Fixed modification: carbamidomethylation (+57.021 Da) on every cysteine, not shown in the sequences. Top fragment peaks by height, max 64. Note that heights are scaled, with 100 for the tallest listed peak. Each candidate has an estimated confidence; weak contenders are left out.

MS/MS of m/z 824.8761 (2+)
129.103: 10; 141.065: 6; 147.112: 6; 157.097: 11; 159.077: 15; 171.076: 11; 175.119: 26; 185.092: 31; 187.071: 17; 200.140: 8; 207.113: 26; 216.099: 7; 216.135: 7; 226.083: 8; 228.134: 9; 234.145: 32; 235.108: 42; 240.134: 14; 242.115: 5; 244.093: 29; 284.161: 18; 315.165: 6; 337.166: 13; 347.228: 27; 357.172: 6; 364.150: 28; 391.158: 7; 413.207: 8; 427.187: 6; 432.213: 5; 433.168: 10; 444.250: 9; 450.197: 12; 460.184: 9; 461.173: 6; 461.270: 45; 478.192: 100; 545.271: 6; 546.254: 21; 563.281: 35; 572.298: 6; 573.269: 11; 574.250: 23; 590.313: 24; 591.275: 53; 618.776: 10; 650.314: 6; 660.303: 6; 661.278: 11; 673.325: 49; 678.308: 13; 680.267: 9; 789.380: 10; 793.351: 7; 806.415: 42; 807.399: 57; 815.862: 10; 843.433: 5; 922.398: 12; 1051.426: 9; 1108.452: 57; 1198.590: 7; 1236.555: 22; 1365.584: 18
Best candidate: (+26.02)-SAVEKGEELSCEER
Est. probability: 60%
Marked peaks:
129.103: 10 <?>; 141.065: 6 <?>; 147.112: 6 <?>; 157.097: 11 <a2>; 159.077: 15 <?>; 171.076: 11 <?>; 175.119: 26 <y1>; 185.092: 31 <b2>; 187.071: 17 <?>; 200.140: 8 <?>; 207.113: 26 <?>; 216.099: 7 <?>; 216.135: 7 <?>; 226.083: 8 <?>; 228.134: 9 <?>; 234.145: 32 <?>; 235.108: 42 <?>; 240.134: 14 <?>; 242.115: 5 <?>; 244.093: 29 <?>; 284.161: 18 <b3>; 315.165: 6 <EKG internal>; 337.166: 13 <?>; 347.228: 27 <?>; 357.172: 6 <?>; 364.150: 28 <?>; 391.158: 7 <?>; 413.207: 8 <b4>; 427.187: 6 <?>; 432.213: 5 <?>; 433.168: 10 <?>; 444.250: 9 <?>; 450.197: 12 <?>; 460.184: 9 <?>; 461.173: 6 <?>; 461.270: 45 <?>; 478.192: 100 <?>; 545.271: 6 <?>; 546.254: 21 <?>; 563.281: 35 <?>; 572.298: 6 <?>; 573.269: 11 <?>; 574.250: 23 <?>; 590.313: 24 <?>; 591.275: 53 <?>; 618.776: 10 <y10++>; 650.314: 6 <?>; 660.303: 6 <?>; 661.278: 11 <?>; 673.325: 49 <?>; 678.308: 13 <?>; 680.267: 9 <y5>; 789.380: 10 <?>; 793.351: 7 <y6>; 806.415: 42 <?>; 807.399: 57 <?>; 815.862: 10 <p-H2O++>; 843.433: 5 <?>; 922.398: 12 <y7>; 1051.426: 9 <y8>; 1108.452: 57 <y9>; 1198.590: 7 <?>; 1236.555: 22 <y10>; 1365.584: 18 <y11>

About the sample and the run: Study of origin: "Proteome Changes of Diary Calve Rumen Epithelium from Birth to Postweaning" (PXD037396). The sample was sourced from Bos taurus. Sample conditions: strain: Holstein; material: rumen epithelium. The proteins underwent trypsin digestion. Fragmentation was carried out by HCD, with Q Exactive HF as the instrument.